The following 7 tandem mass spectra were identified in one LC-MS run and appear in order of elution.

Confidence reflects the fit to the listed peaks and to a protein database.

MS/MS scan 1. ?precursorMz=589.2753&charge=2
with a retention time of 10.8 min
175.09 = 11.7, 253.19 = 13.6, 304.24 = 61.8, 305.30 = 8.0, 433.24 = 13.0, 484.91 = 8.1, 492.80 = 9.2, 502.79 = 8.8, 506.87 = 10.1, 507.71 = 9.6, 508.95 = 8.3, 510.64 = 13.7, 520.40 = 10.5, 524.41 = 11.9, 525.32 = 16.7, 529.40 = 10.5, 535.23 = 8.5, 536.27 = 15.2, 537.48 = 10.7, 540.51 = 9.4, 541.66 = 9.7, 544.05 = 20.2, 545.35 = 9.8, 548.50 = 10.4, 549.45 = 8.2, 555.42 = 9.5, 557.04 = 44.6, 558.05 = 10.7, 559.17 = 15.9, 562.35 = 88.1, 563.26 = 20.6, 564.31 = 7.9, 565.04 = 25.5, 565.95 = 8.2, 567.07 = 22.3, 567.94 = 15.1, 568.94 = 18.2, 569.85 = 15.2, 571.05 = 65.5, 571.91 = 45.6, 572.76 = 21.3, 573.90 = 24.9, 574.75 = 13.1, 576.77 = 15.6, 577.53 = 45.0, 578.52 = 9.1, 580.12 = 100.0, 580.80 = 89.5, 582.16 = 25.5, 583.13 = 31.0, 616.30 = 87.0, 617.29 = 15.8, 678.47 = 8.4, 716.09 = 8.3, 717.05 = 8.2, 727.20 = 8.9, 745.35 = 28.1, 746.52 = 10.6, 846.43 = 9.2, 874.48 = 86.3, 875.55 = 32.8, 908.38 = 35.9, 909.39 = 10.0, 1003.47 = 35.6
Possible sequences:
1. LRSGSDEEER [near certain, 98%]
Elemental formula: C45H76N16O21; Theoretical neutral mass: 1176.5371 Da
Interpreted peaks: parent-H2O²⁺ at 580.12; y4 at 562.35; b6 at 616.30; b8 at 874.48; y2 at 304.24; y8 at 908.38; b9 at 1003.47; b8 M+1 at 875.55; b7 at 745.35; y4 M+1 at 563.26; b6 M+1 at 617.29; b2-NH3 at 253.19; y3 at 433.24; y1 at 175.09; b7 M+1 at 746.52; y8 M+1 at 909.39; a8 at 846.43

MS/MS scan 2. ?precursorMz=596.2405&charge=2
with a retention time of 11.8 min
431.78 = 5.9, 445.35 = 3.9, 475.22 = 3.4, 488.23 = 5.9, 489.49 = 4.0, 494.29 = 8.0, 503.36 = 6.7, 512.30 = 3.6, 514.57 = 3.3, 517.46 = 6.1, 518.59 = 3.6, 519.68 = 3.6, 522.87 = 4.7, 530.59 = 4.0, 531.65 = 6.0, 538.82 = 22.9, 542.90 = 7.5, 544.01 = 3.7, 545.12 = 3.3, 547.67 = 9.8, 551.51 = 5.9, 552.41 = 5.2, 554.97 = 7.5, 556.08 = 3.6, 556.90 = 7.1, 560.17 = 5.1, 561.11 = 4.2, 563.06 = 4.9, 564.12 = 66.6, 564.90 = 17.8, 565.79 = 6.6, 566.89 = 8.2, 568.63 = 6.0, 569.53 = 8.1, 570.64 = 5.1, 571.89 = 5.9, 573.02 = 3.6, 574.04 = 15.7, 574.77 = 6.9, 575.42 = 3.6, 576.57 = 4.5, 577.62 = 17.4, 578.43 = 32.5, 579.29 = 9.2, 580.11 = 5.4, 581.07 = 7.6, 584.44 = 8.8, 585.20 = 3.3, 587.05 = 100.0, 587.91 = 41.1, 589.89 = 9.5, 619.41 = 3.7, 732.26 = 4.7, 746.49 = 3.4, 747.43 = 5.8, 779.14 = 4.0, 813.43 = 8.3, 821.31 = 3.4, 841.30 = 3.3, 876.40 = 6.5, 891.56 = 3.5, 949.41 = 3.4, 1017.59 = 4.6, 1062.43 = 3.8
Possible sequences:
1. DAEEQMHGM(+15.99)K [very likely, 95%]
Elemental formula: C46H74N14O19S2; Theoretical neutral mass: 1190.4696 Da
Interpreted peaks: parent-H2O²⁺ at 587.05; y9²⁺ at 538.82; y7 at 876.40; y4 at 488.23; y6 at 747.43; y5 at 619.41; b7 at 841.30

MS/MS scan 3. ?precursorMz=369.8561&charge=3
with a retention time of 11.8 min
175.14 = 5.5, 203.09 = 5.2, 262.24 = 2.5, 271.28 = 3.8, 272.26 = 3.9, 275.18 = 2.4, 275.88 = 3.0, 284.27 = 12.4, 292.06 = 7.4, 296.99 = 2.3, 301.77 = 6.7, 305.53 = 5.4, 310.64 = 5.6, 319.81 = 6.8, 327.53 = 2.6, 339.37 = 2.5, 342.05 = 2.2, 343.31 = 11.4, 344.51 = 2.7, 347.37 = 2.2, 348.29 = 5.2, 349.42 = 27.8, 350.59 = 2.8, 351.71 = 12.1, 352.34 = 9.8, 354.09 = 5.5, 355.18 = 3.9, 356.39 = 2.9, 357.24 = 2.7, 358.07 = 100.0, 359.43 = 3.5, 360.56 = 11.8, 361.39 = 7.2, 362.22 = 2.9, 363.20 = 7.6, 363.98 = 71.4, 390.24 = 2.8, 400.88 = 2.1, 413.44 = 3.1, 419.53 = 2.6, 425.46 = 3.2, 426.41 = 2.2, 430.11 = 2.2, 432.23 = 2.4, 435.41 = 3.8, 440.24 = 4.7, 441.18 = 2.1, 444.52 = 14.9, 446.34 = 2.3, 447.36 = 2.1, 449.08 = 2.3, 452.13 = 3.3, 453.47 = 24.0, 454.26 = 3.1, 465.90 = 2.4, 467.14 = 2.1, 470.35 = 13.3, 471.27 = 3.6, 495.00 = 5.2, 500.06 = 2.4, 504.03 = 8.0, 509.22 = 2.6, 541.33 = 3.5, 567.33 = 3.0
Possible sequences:
1. TTNHSPPTPR [near certain, 99%]
Elemental formula: C46H74N16O16; Theoretical neutral mass: 1106.5469 Da
Interpreted peaks: parent-H2O³⁺ at 363.98; y8²⁺ at 453.47; y8-H2O²⁺ at 444.52; y4 at 470.35; y5²⁺ at 284.27; b2 at 203.09; y2 at 272.26; y4 M+1 at 471.27; b5 at 541.33; y5 at 567.33

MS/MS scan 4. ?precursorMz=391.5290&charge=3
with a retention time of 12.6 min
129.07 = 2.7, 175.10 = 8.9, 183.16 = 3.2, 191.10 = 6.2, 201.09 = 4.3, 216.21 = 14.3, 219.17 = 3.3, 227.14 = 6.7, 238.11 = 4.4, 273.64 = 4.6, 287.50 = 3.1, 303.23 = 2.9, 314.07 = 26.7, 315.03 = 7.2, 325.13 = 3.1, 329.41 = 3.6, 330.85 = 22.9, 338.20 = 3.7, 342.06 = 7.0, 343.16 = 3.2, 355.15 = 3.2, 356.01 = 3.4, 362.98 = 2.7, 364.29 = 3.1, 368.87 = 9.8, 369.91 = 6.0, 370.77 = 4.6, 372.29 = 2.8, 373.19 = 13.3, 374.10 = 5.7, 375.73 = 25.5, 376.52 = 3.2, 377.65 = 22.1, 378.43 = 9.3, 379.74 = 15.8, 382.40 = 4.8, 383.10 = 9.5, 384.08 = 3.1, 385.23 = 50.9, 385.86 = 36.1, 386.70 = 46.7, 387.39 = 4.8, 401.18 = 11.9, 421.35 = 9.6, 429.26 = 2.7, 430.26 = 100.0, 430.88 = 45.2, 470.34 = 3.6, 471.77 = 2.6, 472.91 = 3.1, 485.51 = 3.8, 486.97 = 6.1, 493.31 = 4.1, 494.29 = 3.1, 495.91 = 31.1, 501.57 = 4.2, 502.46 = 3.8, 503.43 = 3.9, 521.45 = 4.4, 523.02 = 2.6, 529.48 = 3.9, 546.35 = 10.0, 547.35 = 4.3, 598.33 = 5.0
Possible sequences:
1. (-17.03)-QAMSPEDKKR [near certain, 99%]
Elemental formula: C48H81N15O17S; Theoretical neutral mass: 1171.5656 Da
Interpreted peaks: y7²⁺ at 430.26; y6²⁺ at 386.70; parent-H2O³⁺ at 385.86; y8²⁺ at 495.91; b3 at 314.07; y8³⁺ at 330.85; y6-H2O²⁺ at 377.65; y3²⁺ at 216.21; b4 at 401.18; y4 at 546.35; y7-H2O²⁺ at 421.35; b4-H2O at 383.10; y1 at 175.10; y4 M+1 at 547.35; y5²⁺ at 338.20; b2 at 183.16; y2 at 303.23

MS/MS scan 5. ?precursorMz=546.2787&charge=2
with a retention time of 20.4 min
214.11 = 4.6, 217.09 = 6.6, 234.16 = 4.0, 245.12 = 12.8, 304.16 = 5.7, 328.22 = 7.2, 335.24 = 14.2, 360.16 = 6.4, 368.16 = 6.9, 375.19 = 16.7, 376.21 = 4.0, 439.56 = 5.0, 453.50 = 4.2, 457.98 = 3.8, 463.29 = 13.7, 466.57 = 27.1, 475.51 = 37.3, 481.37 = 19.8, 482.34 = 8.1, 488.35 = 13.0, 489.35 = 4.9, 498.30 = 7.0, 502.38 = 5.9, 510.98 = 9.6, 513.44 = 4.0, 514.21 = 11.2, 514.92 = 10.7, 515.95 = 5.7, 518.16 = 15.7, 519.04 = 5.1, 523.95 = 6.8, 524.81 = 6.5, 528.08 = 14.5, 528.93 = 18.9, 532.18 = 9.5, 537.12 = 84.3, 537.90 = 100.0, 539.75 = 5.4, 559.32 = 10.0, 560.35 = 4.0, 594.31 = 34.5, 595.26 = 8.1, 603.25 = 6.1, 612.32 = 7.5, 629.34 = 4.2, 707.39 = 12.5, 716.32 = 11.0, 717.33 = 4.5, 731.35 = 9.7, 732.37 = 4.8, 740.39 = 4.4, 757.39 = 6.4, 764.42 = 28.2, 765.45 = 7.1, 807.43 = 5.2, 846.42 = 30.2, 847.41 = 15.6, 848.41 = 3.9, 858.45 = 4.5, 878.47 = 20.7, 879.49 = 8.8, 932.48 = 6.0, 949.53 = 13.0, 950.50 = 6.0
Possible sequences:
1. AAANGLMQTSK [near certain, 99%]
Elemental formula: C44H78N14O16S; Theoretical neutral mass: 1090.5441 Da
Interpreted peaks: parent-H2O²⁺ at 537.12; y9²⁺ at 475.51; y5 at 594.31; y7 at 764.42; y8 at 878.47; y3 at 335.24; y4 at 463.29; y9 at 949.53; y6 at 707.39; y10²⁺ at 510.98; y8 M+1 at 879.49; y5 M+1 at 595.26; b7-NH3 at 612.32; b4 at 328.22; y7 M+1 at 765.45; b6 at 498.30; b5-NH3 at 368.16; y2-NH3 at 217.09; b8 at 757.39; y9-NH3 at 932.48; y9 M+1 at 950.50; b3 at 214.11; b9 at 858.45; b8-NH3 at 740.39; b7 at 629.34; y2 at 234.16

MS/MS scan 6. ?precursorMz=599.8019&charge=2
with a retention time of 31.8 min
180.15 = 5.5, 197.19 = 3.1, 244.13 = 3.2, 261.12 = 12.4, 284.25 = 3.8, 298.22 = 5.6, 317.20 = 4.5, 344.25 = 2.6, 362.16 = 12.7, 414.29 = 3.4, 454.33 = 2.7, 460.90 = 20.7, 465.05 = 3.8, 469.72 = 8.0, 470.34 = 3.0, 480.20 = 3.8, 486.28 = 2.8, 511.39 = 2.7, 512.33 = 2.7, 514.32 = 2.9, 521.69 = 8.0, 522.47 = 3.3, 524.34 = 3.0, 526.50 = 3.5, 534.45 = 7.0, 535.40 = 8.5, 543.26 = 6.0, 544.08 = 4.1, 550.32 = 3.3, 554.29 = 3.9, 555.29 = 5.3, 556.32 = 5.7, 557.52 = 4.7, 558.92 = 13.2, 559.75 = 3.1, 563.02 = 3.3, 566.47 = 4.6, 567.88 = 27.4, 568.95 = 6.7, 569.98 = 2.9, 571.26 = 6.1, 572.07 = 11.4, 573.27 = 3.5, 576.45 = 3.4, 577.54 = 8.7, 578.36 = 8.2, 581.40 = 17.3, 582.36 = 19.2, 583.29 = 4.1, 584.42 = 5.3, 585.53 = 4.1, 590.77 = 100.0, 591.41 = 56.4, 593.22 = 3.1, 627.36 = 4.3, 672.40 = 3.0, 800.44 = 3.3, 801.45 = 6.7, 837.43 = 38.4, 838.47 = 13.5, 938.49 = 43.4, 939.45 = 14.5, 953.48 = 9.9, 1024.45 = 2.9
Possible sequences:
1. LM(+15.99)TPIM(+15.99)YAAR [near certain, 99%]
Elemental formula: C52H87N13O15S2; Theoretical neutral mass: 1197.5886 Da
Interpreted peaks: parent-H2O²⁺ at 590.77; y8 at 938.49; y7 at 837.43; y8-H2O²⁺ at 460.90; y8 M+1 at 939.45; y7 M+1 at 838.47; b3 at 362.16; b2 at 261.12; b8 at 953.48; y8²⁺ at 469.72; y9²⁺ at 543.26; y3 at 317.20; y5 at 627.36; b5-H2O at 554.29; y4 at 480.20; b9 at 1024.45; b3-H2O at 344.25

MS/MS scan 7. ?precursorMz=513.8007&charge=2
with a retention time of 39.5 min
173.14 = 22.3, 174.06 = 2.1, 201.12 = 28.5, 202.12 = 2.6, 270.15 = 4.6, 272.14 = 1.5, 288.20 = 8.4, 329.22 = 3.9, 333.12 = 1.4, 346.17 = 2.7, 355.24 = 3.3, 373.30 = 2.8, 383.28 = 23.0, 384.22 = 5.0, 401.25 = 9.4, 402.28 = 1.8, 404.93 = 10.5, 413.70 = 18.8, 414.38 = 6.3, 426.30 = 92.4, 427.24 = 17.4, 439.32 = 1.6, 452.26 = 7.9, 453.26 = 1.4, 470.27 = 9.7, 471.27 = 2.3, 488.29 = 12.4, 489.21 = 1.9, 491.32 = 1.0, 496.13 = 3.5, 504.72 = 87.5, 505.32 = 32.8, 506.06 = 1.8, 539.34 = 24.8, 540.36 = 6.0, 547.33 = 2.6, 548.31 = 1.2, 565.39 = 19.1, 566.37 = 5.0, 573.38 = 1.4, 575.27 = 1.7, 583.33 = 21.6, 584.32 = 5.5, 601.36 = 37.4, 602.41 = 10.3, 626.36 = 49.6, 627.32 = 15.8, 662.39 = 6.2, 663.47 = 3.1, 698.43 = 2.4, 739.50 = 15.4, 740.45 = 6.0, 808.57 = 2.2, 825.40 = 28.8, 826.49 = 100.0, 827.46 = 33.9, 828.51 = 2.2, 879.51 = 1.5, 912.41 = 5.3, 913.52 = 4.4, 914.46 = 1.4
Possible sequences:
1. SLSLSLPGPR [near certain, 99%]
Elemental formula: C45H79N13O14; Theoretical neutral mass: 1025.5869 Da
Interpreted peaks: y8 at 826.49; y4 at 426.30; parent-H2O²⁺ at 504.72; y6 at 626.36; b6 at 601.36; y8 M+1 at 827.46; b2 at 201.12; y5 at 539.34; b4-H2O at 383.28; a2 at 173.14; b6-H2O at 583.33; y8²⁺ at 413.70; y4 M+1 at 427.24; y6 M+1 at 627.32; y7 at 739.50; b5 at 488.29; y8-H2O²⁺ at 404.93; b6 M+1 at 602.41; b5-H2O or y9²⁺ at 470.27; b4 at 401.25; b3 at 288.20; y5 M+1 at 540.36; y7 M+1 at 740.45; b6-H2O M+1 at 584.32; y3 at 329.22; a4 at 373.30; b7 at 698.43; y8-H2O at 808.57; b5 M+1 at 489.21; b4 M+1 at 402.28; y2 at 272.14

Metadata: Recorded for this sample: run type: standard; material: synthetic tryptic peptide pool. Acquisition details: instrument Orbitrap Fusion ETD, fragmentation CID. Fragment m/z values are accurate only to about 0.5. The peptides are synthetic standards.